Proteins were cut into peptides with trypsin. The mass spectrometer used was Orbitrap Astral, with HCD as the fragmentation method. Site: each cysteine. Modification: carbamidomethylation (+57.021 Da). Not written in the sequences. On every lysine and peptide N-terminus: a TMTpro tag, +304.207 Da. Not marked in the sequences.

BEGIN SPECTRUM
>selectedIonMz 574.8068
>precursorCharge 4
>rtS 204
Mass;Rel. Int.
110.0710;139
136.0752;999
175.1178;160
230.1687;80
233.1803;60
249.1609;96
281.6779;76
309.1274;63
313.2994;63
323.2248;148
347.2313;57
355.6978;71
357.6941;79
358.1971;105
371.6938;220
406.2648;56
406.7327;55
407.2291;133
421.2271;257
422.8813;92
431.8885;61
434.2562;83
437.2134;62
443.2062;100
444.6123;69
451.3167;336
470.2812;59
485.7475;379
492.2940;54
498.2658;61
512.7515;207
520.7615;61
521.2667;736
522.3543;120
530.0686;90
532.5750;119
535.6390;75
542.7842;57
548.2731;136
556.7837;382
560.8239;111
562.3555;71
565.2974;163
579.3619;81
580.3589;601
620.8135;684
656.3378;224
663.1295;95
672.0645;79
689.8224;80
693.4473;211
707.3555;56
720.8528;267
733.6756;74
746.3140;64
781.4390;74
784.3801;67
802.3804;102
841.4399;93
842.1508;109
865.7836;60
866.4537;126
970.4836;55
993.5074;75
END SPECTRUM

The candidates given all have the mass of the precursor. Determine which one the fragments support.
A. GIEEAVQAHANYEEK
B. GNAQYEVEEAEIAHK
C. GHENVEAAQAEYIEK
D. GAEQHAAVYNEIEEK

Select C (GHENVEAAQAEYIEK).

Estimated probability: 0.99
Ions assigned:
110.07	imm(H)
136.08	imm(Y)
281.68	y2-H2O 2+
347.23	y3 2+
371.69	b4 2+
421.23	b5 2+
451.32	y1
485.75	b6 2+
512.75	b7-NH3 2+
521.27	b7 2+
548.27	b8-NH3 2+
556.78	b8 2+
562.36	y2-H2O
580.36	y2
620.81	b9 2+
656.34	b10 2+
693.45	y3
720.85	b11 2+
802.38	b12 2+
841.44	b5
970.48	b6